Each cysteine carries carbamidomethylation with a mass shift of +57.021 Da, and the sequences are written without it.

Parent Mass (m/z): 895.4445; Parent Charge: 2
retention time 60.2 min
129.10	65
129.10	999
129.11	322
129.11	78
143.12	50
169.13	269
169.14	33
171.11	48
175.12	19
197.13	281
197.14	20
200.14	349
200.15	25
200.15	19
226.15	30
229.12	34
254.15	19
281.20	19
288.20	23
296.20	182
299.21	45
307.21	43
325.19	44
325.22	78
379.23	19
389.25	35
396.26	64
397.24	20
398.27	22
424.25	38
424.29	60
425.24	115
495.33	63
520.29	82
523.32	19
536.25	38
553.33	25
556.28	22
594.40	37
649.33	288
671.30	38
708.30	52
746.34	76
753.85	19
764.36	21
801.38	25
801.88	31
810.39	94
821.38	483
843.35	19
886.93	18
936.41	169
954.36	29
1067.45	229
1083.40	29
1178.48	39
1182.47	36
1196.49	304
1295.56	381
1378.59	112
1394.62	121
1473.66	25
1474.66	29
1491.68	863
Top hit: VAKPVVEMDGDEMTRI (confidence 0.99)
Modifications: none
Theoretical neutral mass: 1788.8750 Da
Share of listed intensity explained: 71%
From protein: Isocitrate dehydrogenase [NADP], mitochondrial (IDH2, P48735)
Position in protein: 46-61
Organism: Homo sapiens
Precursor neutral mass: 1788.874 Da
Residues whose order the peaks leave open: V1-A2, R15-I16
Explained peaks:
- 143.12: a2
- 169.13: int(PV-CO)
- 171.11: b2
- 197.13: int(PV)
- 200.14: int(AK)
- 226.15: int(KP)
- 229.12: int(VE)
- 281.20: b3-H2O
- 288.20: y2
- 296.20: int(PVV)
- 299.21: b3
- 325.22: int(KPV)
- 379.23: b4-NH3
- 389.25: y3
- 396.26: b4
- 424.29: int(KPVV)
- 425.24: int(PVVE)
- 495.33: b5
- 520.29: y4
- 556.28: int(PVVEM)
- 594.40: b6
- 649.33: y5
- 671.30: int(PVVEMD)
- 746.34: y13^2
- 764.36: y6
- 801.38: y14-H2O^2
- 801.88: y14-NH3^2
- 810.39: y14^2
- 821.38: y7
- 886.93: precursor-NH3^2
- 936.41: y8
- 1067.45: y9
- 1178.48: y10-H2O
- 1196.49: y10
- 1295.56: y11
- 1394.62: y12
- 1473.66: y13-H2O
- 1474.66: y13-H2O iso1
- 1491.68: y13

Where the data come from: The sample material stems from Homo sapiens. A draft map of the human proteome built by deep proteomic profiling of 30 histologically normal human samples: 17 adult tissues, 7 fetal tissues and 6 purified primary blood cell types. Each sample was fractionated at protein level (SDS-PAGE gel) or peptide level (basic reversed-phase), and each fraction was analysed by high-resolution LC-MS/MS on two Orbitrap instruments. Recorded for this sample: clinical group: histologically normal; time: fetal; material: liver; extract: basic reversed-phase peptide fractionation; method: basic reversed-phase fractionation, LTQ Orbitrap Elite; fraction: 25. For these spectra the fragmentation method was HCD.